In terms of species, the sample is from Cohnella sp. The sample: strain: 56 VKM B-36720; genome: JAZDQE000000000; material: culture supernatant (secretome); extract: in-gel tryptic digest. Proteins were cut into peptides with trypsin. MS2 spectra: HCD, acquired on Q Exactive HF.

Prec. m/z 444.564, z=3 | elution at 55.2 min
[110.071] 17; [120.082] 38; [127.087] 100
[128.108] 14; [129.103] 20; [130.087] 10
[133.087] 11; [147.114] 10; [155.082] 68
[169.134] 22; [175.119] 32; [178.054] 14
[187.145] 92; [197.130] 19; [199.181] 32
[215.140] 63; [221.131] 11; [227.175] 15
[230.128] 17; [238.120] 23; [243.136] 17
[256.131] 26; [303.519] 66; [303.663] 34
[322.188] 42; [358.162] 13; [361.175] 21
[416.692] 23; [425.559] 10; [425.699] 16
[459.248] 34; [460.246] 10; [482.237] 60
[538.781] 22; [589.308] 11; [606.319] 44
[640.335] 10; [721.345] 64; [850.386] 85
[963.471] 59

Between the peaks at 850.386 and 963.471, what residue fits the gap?
The gap amounts to 113.085; the matching residue is leucine or isoleucine (L/I) at residue mass 113.084.

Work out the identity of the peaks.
{"y1 +R": 175.119, "y2 +F": 322.188, "y3 +H": 459.248, "y3++": 230.128, "y4 +F": 606.319, "y4++": 303.663, "y5 +D": 721.345, "y5++": 361.175, "y6 +E": 850.386, "y6++": 425.699, "y7 +L": 963.471, "y7++": 482.237, "y8++ +L": 538.781, "y9++ +T": 589.308, "y10+++ +P": 425.559, "b2 +GP": 155.082, "b3 +T": 256.131, "y6-H2O++": 416.692, "b3-H2O": 238.120, "a2": 127.087, "TL-CO internal": 187.145, "TL-H2O internal": 197.130, "LL-CO internal": 199.181, "TL internal": 215.140, "LL internal": 227.175, "LE internal": 243.136, "LED internal": 358.162, "immonium H": 110.071, "immonium F": 120.082}

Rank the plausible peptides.
GPTLLEDFHFR (99%)